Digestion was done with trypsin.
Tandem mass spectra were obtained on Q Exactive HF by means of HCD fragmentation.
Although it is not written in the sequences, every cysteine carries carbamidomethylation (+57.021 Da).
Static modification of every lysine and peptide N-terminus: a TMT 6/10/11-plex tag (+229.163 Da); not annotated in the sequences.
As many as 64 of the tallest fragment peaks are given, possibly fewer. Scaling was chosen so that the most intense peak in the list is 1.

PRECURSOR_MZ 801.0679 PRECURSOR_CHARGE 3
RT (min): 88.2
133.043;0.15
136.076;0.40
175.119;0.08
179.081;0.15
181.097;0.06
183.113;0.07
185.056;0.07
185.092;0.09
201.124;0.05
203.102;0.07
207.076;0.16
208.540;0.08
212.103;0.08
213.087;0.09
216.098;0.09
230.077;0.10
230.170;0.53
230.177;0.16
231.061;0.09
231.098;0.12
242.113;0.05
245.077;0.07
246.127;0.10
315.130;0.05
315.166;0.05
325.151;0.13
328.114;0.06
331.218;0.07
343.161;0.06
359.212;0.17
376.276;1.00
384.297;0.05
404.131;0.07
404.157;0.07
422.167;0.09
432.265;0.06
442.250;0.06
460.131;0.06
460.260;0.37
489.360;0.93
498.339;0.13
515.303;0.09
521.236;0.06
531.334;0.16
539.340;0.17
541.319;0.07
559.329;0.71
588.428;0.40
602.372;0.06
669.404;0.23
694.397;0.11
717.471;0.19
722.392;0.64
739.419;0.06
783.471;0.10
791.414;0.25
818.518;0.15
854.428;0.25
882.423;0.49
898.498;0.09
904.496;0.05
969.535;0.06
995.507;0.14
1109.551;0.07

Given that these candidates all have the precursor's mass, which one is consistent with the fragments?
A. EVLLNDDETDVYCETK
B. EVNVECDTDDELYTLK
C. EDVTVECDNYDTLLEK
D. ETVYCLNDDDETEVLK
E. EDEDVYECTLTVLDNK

The peptide is ETVYCLNDDDETEVLK (D).

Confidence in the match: firm
Peak identities:
C(cam) immonium	133.043
Y immonium	136.076
TV-18 internal	183.113
TV internal	201.124
ET-28 internal	203.102
ET-18 internal	213.087
ND internal	230.077
whole tag	230.170
DD internal	231.061
ET internal	231.098
DE internal	245.077
a1	331.218
LND internal	343.161
b1	359.212
y1	376.276
a2	432.265
b2-18	442.250
NDDD internal	460.131
b2	460.260
y2	489.360
a3	531.334
b3-18	541.319
b3	559.329
y3	588.428
a4	694.397
y4	717.471
b4	722.392
y5	818.518
a5	854.428
b5	882.423
b6	995.507
b7	1109.551